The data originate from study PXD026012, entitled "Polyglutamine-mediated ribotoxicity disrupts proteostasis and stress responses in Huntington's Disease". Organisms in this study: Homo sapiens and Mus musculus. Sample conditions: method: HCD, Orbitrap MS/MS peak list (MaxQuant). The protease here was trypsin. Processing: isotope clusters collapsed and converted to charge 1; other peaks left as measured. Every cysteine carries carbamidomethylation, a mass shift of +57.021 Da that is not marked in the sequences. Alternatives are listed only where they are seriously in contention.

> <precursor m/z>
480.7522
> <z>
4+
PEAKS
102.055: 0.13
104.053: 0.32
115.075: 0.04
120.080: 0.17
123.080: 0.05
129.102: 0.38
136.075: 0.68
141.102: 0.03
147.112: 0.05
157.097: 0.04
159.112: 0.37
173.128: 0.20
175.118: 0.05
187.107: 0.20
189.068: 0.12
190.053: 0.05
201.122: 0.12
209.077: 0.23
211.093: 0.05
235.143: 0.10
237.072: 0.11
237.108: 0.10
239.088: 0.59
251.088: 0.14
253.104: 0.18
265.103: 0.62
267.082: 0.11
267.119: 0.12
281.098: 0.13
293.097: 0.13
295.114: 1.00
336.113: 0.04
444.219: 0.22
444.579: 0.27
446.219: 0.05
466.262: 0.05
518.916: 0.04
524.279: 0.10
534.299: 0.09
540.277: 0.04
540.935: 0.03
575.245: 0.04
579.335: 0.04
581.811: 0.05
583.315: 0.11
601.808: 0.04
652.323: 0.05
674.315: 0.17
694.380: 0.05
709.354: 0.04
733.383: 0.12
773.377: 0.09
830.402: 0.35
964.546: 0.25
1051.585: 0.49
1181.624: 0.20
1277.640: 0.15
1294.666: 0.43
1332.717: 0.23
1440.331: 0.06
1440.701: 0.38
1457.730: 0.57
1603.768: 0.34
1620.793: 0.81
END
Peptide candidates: {"ISVYYNESSSKKYVPR": "99%"}
Calculated monoisotopic mass: 1918.9789 Da
Precursor error: +0.4 ppm
Bonds covered: 8 of 15
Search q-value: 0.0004
From protein: Tubulin beta-6 chain (Tubb6, Q922F4)
Protein positions: 47-62
Taxon: Mus musculus
Measured neutral mass: 1918.980 Da
Order not shown by the fragments: I1-S2, N6-E7, S9-K12, Y13-P15
Matched peaks: 102.055 is Imm-E, 136.075 is Imm-Y, 173.128 is a2, 175.118 is y1, 201.122 is b2, 534.299 is y4, 540.935 is y13+++, 581.811 is y10-H2O++, 964.546 is y8, 1051.585 is y9, 1277.640 is y11-NH3, 1294.666 is y11, 1440.701 is y12-NH3, 1457.730 is y12, 1603.768 is y13-NH3, 1620.793 is y13